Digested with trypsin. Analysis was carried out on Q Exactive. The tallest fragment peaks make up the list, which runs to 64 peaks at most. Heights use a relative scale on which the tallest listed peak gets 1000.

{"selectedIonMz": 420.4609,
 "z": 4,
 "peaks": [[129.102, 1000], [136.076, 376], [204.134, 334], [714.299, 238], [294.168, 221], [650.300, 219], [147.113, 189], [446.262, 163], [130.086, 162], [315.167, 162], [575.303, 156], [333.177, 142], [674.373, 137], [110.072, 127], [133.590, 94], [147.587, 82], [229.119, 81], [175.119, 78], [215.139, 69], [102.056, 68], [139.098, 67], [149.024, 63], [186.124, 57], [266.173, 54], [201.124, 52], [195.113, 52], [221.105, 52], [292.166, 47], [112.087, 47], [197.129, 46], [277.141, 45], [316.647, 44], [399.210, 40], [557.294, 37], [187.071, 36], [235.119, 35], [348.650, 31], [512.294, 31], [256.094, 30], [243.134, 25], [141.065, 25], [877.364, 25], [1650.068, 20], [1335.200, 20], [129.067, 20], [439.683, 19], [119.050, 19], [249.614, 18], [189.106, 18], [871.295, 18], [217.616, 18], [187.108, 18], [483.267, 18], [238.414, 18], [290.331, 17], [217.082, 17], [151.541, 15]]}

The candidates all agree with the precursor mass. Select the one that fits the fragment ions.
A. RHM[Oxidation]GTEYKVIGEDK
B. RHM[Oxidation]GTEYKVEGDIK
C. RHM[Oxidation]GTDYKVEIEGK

C (RHM[Oxidation]GTDYKVEIEGK).

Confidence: 99%
Peaks accounted for:
imm. E: 102.056
imm. H: 110.072
imm. R-NH3: 112.087
y1-H2O: 129.102
y1-NH3: 130.086
imm. Y: 136.076
y1: 147.113
b2^2: 147.587
y2-H2O: 186.124
int(EG): 187.071
y2-NH3: 187.108
int(VE-CO): 201.124
y2: 204.134
int(EI-CO): 215.139
int(TD): 217.082
b3^2: 221.105
int(VE): 229.119
int(EI): 243.134
b4^2: 249.614
a2: 266.173
b2-NH3: 277.141
int(YK): 292.166
b2: 294.168
y3-H2O: 315.167
y3: 333.177
b6-H2O^2: 348.650
y4: 446.262
y8^2: 483.267
y5-H2O: 557.294
y5: 575.303
b6-CH4SO: 650.300
y6: 674.373
b6: 714.299
b7: 877.364